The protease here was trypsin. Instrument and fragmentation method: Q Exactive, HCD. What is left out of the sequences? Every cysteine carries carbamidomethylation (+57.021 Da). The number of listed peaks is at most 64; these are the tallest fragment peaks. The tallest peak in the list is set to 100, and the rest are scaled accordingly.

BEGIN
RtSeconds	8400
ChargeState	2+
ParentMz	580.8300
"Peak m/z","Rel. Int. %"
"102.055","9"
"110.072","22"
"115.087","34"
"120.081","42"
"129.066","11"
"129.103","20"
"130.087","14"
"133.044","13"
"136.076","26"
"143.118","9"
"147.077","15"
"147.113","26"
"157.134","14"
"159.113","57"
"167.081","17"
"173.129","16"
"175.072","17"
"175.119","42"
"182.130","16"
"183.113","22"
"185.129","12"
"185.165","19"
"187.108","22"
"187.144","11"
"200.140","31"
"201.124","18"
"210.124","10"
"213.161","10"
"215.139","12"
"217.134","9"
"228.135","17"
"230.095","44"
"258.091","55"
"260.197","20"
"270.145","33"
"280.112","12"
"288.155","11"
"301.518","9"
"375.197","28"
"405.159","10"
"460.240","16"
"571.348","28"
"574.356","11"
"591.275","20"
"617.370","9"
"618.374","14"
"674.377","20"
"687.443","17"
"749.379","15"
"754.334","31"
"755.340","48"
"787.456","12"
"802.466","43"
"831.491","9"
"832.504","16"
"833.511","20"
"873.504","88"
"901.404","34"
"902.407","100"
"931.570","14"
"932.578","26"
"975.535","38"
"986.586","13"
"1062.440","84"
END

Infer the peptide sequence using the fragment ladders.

The 2+ precursor at m/z 580.8300 corresponds to a neutral mass of 1159.645 Da.

y series (read from the C-terminus; start 19.018, water plus a proton):
y1 147.113: +128.095 = K
y2 260.197: +113.084 = L/I
y 574.356: +314.159 = tentatively K + W, order unknown
y 687.443: +113.087 = L/I
y 802.466: +115.023 = D
y 873.504: +71.038 = A
y 986.586: +113.082 = L/I
Taking the last y ion from MH+ leaves 174.07 = a mass that would fit S + S

From a start of one proton (1.007), the b ions read from the N-terminal end:
b2 175.072: +174.065 = a mass that would fit S + S
b3 288.155: +113.083 = L/I

What the steps support is [gap 174.065]LADL[gap 314.159]LK; they leave the rest open. Each L may be isoleucine.

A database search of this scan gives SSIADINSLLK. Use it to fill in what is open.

Gap 174.065 -> SS (174.064)
Gap 314.159 -> NSL (314.159)
Peptide mass: 1159.645 Da (calculated).

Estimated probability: 99%
Identified fragments: 129.103 y1-H2O; 130.087 y1-NH3; 147.077 a2; 147.113 y1; 175.072 b2; 260.197 y2; 270.145 b3-H2O; 288.155 b3; 574.356 y5; 687.443 y6; 802.466 y7; 873.504 y8; 986.586 y9